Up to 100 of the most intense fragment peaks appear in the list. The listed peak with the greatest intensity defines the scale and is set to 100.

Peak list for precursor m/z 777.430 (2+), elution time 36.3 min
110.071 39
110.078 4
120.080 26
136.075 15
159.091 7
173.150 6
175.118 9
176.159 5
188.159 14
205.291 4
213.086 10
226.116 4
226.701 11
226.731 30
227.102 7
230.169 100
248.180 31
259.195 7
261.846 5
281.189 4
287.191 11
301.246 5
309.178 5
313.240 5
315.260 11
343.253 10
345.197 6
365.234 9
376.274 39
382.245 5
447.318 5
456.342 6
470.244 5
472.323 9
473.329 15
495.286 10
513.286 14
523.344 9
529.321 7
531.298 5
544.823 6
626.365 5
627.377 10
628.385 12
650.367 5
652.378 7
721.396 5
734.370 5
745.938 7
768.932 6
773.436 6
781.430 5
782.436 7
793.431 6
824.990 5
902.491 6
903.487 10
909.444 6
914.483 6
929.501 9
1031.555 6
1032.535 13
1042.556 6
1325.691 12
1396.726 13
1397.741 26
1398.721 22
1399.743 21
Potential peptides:
1) [TMT6plex]-GPELFEEFK[TMT6plex], probability 99%
Formula: C68[13C]8H114N12[15N]2O20
Calculated mass: 1552.8543 Da
Share of listed intensity explained: 32%
Protein match: Elongation factor Ts, mitochondrial (EFTS, Q5XF75)
Species: Arabidopsis thaliana
Measured neutral mass: 1552.845 Da
Termini: one end was not made by the enzyme
Identified fragments:
  120.080 imm. F
  230.169 intact tag
  259.195 a1
  287.191 b1
  376.274 y1
  495.286 b3-H2O
  513.286 b3
  523.344 y2
  626.365 b4
  652.378 y3
  768.932 p-NH3^2
  773.436 b5
  781.430 y4
  902.491 b6

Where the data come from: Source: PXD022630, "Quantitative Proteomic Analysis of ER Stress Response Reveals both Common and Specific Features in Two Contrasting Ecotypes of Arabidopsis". The biological material was derived from Arabidopsis thaliana. Sample conditions: material: whole seedlings. Digestion protease: trypsin. How were the spectra acquired? On Q Exactive, using HCD.